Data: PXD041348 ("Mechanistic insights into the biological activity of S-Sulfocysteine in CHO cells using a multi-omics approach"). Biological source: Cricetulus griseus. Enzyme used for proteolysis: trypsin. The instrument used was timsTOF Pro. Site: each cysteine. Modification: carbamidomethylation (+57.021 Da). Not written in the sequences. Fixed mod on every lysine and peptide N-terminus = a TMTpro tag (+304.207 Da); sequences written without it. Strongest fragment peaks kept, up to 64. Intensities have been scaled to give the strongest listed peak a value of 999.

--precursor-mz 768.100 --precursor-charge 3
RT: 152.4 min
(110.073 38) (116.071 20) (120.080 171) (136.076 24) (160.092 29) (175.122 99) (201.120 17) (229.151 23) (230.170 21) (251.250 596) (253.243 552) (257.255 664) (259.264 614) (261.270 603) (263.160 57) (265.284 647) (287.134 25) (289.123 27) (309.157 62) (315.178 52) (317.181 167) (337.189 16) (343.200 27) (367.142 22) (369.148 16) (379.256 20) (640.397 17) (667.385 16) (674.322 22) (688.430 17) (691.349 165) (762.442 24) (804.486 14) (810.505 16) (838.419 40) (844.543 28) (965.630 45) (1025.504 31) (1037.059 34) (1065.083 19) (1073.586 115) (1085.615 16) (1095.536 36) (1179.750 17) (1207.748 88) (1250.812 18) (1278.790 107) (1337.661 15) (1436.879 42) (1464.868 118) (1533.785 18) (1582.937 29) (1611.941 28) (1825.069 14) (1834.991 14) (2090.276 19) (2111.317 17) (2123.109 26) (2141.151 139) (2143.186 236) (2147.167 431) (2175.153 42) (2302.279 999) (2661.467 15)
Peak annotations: 691.35 [y7]; 838.42 [y8 +F]; 1095.54 [y10 +AW]; 1337.66 [y12 +LE]; 965.63 [b3 +KLD]; 1207.75 [b5 +LE]; 1278.79 [b6 +A]; 1464.87 [b7 +W]; 1611.94 [b8 +F]; 674.32 [y7-NH3]; 1179.75 [a5]; 1436.88 [a7]; 2302.28 [prec]; 120.08 [F immonium]
Leading candidate: KLDLEAWFPGSGAFR
Confidence: strong, 90%
Runners-up: none
Modifications: only the fixed ones
Molecular formula: C96[13C]14H166N22[15N]4O27
Matched intensity: 25%
Source protein: Serine--tRNA ligase, cytoplasmic (SARS1, P26636)
Taxon: Cricetulus griseus
Observed mass: 2301.278 Da
Order taken from the database: K1-D3, L4-E5, P9-R15